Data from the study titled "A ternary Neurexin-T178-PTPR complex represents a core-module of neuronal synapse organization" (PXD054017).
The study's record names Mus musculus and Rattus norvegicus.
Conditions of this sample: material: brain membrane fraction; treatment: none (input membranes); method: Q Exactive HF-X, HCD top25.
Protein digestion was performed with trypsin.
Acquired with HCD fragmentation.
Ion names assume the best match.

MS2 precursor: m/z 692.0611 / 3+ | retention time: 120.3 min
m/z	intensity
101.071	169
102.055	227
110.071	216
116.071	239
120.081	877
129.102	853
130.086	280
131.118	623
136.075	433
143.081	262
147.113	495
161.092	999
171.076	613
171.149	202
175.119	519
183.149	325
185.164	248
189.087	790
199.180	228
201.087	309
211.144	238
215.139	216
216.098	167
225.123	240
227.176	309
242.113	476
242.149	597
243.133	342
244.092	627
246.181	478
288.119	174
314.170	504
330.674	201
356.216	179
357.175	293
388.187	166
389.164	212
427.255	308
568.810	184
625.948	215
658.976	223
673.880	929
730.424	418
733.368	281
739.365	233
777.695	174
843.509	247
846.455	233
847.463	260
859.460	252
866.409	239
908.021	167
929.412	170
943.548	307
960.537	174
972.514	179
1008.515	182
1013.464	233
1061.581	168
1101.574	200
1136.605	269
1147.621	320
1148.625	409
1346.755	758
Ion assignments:
161.092  a2
673.880  y11^2
129.102  y1-H2O
189.087  b2
1346.755  y11
171.076  b2-H2O
314.170  internal-AEL
147.113  y1
246.181  y2
242.113  b3-H2O
136.075  immonium Y
730.424  y12^2
427.255  internal-AELL
943.548  y16^2
130.086  y1-NH3
1136.605  y9
843.509  y14^2
102.055  immonium E
389.164  b4
568.810  y9^2
1008.515  y8
356.216  internal-ELL
288.119  internal-SAE
908.021  y15^2
First choice: TSAELLLPIKEDYIIEVK, probability 0.99
Formula: C96H160N20O30
Precursor mass error: +0.3 ppm
Bonds covered: 9 of 17
Residues whose order the peaks leave open: T1-S2, P8-I9, E11-E16